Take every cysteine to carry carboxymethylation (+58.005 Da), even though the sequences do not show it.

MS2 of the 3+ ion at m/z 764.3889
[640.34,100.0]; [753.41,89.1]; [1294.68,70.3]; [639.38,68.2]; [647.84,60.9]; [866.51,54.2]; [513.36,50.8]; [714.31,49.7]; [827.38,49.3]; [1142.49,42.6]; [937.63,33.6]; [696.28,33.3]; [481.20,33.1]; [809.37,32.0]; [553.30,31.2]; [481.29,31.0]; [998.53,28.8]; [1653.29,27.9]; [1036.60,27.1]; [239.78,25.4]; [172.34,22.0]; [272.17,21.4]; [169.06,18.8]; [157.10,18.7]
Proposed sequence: AVPTGDVEDLPCGLLLSSVGYK, 90%
Calculated mass: 2290.1403 Da | Backbone bonds with an ion: 6 of 21 | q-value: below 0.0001 | From protein: NADPH:adrenodoxin oxidoreductase, mitochondrial (Fdxr, Q61578) | Protein positions: 345-366 | Protein's organism: Mus musculus | Neutral mass: 2290.145 Da | Order not fixed by the main ion series: A1-V7, E8-L10, P11-C12, G13-L14, L16-S17, S18-K22
What each peak is: 553.30 is y5; 753.41 is y7; 866.51 is y8; 1036.60 is y10; 1294.68 is y12; 647.84 is y12 2+; 640.34 is b7; 481.29 is y9-H2O 2+

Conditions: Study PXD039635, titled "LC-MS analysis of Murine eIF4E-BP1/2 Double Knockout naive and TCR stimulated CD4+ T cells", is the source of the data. Species of origin: Mus musculus. The proteins were cleaved with trypsin. Source instrument: Orbitrap Fusion.